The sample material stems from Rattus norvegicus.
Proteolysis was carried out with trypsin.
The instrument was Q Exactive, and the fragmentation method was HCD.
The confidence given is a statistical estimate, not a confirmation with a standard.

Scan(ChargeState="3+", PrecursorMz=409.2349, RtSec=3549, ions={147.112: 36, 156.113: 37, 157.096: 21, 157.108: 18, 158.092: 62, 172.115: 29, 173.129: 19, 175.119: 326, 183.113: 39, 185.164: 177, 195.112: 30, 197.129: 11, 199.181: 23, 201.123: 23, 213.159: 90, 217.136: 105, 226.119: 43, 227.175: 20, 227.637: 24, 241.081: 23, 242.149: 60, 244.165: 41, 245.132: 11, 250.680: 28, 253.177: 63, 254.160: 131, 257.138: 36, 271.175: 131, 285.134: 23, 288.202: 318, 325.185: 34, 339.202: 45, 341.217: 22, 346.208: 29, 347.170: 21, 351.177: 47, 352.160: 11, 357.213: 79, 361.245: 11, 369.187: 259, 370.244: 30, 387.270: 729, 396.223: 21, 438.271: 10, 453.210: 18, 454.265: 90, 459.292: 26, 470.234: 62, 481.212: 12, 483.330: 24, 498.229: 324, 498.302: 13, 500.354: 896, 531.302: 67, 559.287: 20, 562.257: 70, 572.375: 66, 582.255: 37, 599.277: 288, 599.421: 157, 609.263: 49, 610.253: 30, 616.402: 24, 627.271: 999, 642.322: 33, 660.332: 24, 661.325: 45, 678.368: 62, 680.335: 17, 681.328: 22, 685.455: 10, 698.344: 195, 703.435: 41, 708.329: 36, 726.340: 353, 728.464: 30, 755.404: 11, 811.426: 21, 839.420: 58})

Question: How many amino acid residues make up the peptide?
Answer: Residue count: 10.

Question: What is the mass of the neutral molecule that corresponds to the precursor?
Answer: M = (m/z − 1.00728) × 3 = 1224.683 Da.

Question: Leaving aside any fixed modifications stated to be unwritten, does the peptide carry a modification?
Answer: No, none to report.

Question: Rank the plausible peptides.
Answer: RPDEEVLVLR
Posterior probability: 99%

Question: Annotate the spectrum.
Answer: 175.119 [y1], 288.202 [y2], 387.270 [y3], 500.354 [y4], 250.680 [y4²⁺], 599.421 [y5], 728.464 [y6], 254.160 [b2], 369.187 [b3], 498.229 [b4], 627.271 [b5], 726.340 [b6], 839.420 [b7], 157.108 [y1-H2O], 158.092 [y1-NH3], 271.175 [y2-NH3], 370.244 [y3-NH3], 483.330 [y4-NH3], 351.177 [b3-H2O], 352.160 [b3-NH3], 609.263 [b5-H2O], 708.329 [b6-H2O], 470.234 [a4], 599.277 [a5], 698.344 [a6], 811.426 [a7], 185.164 [int(VL-CO)], 213.159 [int(VL)]

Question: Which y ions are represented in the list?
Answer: y1, y2, y3, y4, y5 and y6.

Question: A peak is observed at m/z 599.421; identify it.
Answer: m/z 599.421 is y5: the last 5 residues (VLVLR), charge 1+.

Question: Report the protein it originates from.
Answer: Eukaryotic translation initiation factor 5B (Eif5b, B2GUV7), residues 276 to 285 (shared; other genes: 1).

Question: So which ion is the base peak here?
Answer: The peak at m/z 627.271 is b5: the first 5 residues (RPDEE), charge 1+.